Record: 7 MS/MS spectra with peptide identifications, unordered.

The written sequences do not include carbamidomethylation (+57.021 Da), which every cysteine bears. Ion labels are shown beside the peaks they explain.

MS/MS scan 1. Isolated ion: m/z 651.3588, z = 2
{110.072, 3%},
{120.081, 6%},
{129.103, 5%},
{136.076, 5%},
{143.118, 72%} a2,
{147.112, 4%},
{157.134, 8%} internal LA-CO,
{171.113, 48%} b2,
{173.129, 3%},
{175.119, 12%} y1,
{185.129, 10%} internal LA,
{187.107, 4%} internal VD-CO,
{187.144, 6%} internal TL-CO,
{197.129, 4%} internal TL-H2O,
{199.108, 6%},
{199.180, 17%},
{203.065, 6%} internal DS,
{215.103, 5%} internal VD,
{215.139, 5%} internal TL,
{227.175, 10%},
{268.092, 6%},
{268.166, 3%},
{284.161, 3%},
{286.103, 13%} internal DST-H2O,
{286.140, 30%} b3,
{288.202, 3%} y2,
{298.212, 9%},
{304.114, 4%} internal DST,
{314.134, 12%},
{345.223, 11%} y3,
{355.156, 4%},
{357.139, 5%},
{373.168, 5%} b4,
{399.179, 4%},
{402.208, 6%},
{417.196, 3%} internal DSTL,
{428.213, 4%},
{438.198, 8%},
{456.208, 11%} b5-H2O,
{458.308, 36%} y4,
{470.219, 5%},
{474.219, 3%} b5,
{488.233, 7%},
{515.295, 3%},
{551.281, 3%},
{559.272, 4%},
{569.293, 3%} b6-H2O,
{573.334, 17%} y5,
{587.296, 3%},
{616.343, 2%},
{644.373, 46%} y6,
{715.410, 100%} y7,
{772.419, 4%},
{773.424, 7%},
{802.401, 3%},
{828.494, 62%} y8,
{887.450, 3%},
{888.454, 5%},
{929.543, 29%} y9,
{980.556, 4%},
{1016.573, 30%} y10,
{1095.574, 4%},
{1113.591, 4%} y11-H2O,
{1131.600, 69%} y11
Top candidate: AVDSTLAADLGLR, secure
Elemental formula: C55H96N16O20 | Theoretical neutral mass: 1300.6987 Da | Error: +3.4 ppm | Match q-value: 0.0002 | Measured neutral mass: 1300.703 Da

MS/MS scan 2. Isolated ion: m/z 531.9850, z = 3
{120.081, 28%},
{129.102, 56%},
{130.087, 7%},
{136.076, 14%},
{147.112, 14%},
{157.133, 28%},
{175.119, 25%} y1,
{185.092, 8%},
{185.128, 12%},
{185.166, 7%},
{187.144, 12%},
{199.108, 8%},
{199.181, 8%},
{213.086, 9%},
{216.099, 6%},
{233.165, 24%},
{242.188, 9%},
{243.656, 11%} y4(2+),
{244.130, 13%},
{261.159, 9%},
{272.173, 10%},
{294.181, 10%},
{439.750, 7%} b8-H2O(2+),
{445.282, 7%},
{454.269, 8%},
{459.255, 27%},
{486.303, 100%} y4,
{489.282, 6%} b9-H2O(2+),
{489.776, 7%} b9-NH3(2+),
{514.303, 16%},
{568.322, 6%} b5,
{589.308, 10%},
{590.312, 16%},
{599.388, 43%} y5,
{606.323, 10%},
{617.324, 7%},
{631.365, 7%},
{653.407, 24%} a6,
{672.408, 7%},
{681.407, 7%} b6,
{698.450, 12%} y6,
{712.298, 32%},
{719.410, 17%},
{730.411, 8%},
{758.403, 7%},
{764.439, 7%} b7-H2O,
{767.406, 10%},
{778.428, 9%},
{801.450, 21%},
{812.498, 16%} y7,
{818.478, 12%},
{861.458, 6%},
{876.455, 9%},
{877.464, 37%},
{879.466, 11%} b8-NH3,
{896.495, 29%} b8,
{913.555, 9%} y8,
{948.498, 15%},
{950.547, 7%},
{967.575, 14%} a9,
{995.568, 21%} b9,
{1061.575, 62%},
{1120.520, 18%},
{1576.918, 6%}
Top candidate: RKPDALTNVLPTLR, secure
Elemental formula: C70H124N22O20 | Theoretical neutral mass: 1592.9362 Da | Error: -1.9 ppm | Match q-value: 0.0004 | Measured neutral mass: 1592.933 Da

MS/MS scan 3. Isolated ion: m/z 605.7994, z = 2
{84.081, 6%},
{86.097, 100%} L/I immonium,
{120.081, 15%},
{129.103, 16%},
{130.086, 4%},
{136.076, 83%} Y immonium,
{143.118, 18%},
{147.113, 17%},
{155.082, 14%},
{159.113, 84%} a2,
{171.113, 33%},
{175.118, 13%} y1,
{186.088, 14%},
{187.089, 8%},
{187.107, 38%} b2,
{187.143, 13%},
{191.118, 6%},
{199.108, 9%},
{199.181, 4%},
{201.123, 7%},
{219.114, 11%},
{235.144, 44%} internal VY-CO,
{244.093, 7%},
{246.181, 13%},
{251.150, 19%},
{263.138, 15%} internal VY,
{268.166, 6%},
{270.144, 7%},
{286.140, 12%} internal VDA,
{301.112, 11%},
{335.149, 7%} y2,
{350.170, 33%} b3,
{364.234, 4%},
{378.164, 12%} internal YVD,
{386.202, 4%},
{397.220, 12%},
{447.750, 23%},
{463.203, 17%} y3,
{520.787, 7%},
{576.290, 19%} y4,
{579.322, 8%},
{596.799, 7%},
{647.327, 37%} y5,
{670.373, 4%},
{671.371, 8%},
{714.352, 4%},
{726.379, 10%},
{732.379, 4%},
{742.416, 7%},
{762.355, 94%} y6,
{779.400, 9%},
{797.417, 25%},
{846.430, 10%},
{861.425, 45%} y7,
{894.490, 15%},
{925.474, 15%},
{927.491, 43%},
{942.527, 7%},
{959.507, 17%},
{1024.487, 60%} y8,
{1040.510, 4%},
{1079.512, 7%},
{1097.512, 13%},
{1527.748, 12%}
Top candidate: SVYVDALQCR, secure
Elemental formula: C51H83N15O17S | Theoretical neutral mass: 1209.5812 Da | Error: +2.5 ppm | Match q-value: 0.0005 | Measured neutral mass: 1209.584 Da

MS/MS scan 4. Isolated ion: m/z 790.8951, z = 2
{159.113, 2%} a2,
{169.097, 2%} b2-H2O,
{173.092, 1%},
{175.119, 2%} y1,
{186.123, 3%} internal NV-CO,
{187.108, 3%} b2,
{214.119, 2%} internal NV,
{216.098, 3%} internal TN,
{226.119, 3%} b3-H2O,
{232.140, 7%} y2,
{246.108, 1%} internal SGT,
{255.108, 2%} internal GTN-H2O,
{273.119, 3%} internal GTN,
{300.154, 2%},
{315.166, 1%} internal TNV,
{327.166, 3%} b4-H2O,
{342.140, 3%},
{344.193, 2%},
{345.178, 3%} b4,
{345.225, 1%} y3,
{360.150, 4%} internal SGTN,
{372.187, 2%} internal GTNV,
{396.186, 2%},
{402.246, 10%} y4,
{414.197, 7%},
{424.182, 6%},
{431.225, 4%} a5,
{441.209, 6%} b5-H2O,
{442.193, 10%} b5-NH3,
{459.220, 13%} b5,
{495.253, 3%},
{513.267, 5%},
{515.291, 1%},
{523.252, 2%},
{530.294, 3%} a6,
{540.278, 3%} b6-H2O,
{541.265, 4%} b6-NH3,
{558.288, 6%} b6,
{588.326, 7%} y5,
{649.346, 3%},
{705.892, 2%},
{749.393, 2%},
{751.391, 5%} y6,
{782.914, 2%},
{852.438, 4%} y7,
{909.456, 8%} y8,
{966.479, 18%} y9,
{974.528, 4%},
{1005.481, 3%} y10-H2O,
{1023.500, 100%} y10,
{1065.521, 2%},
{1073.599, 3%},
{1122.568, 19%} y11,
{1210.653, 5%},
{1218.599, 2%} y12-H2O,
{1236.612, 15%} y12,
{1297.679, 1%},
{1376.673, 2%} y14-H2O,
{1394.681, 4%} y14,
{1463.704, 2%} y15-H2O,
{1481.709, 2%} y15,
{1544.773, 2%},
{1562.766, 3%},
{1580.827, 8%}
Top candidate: VSGTNVGGGTYWGLGR, secure
Elemental formula: C69H105N21O22 | Theoretical neutral mass: 1579.7743 Da | Error: +0.8 ppm | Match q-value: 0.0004 | Measured neutral mass: 1579.776 Da

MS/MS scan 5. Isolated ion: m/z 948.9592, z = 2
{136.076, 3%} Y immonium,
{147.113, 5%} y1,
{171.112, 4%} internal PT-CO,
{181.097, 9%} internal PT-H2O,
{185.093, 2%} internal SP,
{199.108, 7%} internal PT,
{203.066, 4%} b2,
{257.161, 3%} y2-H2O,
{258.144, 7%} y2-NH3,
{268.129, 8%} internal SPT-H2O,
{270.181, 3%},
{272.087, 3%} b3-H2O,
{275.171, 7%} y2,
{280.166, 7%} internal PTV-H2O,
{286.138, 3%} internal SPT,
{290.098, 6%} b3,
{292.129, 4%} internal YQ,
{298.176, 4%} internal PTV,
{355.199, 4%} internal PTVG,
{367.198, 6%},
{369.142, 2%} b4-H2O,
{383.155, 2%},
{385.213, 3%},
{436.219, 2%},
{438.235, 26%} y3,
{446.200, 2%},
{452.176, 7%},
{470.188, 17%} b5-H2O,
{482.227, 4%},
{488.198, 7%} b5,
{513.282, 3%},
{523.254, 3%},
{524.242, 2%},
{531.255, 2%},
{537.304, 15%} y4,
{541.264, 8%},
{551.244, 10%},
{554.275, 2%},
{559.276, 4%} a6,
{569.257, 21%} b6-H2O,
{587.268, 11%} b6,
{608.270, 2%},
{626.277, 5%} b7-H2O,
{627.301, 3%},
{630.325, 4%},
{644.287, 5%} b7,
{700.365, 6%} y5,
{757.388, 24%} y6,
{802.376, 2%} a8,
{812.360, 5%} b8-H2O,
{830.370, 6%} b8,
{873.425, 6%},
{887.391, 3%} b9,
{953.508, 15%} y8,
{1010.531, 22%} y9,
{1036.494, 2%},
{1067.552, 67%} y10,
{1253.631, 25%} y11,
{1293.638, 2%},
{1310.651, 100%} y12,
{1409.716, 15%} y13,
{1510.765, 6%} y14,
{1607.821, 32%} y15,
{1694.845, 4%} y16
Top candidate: SDSPTVGWGGPVGYVYQK, secure
Elemental formula: C87H125N21O27 | Theoretical neutral mass: 1895.9054 Da | Error: -0.8 ppm | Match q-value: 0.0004 | Measured neutral mass: 1895.904 Da

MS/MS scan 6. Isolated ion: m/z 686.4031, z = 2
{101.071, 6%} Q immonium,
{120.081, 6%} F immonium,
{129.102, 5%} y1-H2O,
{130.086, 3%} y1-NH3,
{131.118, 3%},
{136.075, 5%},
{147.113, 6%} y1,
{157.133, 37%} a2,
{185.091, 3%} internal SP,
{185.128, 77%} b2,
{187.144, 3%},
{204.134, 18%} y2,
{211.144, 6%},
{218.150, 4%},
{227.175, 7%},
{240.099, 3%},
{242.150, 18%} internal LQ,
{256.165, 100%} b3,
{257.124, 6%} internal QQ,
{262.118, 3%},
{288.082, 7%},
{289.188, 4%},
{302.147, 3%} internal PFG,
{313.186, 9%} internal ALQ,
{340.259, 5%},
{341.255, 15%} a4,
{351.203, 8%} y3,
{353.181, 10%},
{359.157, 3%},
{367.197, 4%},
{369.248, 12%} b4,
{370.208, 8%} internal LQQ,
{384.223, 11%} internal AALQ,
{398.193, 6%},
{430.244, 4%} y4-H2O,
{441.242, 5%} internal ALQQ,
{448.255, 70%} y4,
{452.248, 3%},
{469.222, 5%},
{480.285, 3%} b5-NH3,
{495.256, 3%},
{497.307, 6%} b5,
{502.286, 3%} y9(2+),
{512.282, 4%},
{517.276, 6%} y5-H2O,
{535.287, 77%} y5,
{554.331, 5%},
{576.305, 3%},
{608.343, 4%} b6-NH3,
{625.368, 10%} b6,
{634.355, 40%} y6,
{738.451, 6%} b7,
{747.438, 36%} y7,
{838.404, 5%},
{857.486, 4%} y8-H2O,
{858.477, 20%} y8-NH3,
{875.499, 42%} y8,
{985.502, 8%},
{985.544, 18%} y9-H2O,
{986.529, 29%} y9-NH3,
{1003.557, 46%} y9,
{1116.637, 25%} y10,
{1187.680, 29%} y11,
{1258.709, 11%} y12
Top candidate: IAALQQLVSPFGK, secure
Elemental formula: C64H106N16O17 | Theoretical neutral mass: 1370.7922 Da | Error: -0.4 ppm | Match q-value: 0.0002 | Measured neutral mass: 1370.792 Da

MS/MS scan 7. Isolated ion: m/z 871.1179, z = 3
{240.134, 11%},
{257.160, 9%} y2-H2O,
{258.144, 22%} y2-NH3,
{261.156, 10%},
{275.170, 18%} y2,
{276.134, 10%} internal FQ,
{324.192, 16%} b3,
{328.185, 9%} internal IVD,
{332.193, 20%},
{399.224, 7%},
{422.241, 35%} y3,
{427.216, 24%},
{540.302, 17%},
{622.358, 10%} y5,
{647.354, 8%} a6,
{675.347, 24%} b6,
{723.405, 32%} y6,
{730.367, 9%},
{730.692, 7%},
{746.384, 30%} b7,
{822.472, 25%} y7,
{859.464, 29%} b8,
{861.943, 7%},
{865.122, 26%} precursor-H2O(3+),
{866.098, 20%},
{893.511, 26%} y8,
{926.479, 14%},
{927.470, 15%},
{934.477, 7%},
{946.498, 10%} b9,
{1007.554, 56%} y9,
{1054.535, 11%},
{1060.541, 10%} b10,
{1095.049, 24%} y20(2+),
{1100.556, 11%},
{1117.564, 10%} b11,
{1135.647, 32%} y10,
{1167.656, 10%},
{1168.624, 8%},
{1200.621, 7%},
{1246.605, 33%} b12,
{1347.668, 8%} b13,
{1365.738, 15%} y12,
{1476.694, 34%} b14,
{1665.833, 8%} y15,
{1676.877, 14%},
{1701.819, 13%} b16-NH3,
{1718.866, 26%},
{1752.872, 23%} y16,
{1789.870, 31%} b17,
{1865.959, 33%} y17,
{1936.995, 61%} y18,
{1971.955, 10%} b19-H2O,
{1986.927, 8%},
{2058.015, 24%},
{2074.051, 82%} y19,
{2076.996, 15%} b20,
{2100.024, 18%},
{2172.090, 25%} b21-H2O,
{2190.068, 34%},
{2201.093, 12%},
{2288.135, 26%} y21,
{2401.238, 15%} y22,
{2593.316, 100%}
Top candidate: (-17.03)-QVIVDHALSNGETEKNAVTSIFQK, secure
Elemental formula: C114H183N31O39 | Theoretical neutral mass: 2610.3289 Da | Error: +1.1 ppm | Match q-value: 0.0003 | Measured neutral mass: 2610.332 Da

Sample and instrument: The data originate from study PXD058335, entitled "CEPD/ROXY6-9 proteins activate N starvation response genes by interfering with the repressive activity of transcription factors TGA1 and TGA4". Sampled organism(s): Arabidopsis thaliana. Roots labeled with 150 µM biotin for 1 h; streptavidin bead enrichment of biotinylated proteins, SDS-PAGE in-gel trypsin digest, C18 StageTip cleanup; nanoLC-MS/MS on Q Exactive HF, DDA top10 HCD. Protease used: trypsin. Acquisition instrument: Q Exactive HF. Processing: isotope clusters collapsed and converted to charge 1; other peaks left as measured.